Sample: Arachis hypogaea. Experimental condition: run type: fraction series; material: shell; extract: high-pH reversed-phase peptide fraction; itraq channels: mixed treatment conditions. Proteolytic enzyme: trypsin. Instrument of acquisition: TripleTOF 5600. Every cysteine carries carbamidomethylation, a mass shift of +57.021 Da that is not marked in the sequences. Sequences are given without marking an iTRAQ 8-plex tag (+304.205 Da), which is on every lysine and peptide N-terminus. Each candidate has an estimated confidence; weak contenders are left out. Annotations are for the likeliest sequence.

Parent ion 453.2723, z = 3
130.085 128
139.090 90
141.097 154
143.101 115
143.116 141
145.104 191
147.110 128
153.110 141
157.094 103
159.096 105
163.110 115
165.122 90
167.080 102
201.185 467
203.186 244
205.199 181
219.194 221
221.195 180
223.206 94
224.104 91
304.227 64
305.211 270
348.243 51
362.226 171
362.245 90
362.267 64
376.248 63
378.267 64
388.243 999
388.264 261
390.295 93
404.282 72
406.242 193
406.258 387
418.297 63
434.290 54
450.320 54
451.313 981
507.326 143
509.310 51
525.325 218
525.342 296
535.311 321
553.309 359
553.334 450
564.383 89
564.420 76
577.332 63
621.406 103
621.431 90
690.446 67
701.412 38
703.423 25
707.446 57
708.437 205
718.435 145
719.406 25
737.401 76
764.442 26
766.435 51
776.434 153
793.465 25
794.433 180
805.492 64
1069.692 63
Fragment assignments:
305.211 → cleaved tag
378.267 → a(1)
406.258 → b(1)
434.290 → y(1)-NH3
451.313 → y(1)
525.342 → a(2)
535.311 → b(2)-H2O
553.334 → b(2)
621.431 → y(3)
690.446 → y(4)-H2O
719.406 → b(4)-H2O
737.401 → b(4)
766.435 → a(5)
776.434 → b(5)-H2O
794.433 → b(5)
Peptide call: TFPSGIK
Confidence: high
Lower-ranked matches: nothing close
Modified residues: only the fixed ones | Molecular formula: C49[13C]14H104N14[15N]2O16 | Mass error: -20.3 ppm | Intensity explained: 33% | Order not fixed by the main ion series: P3-S4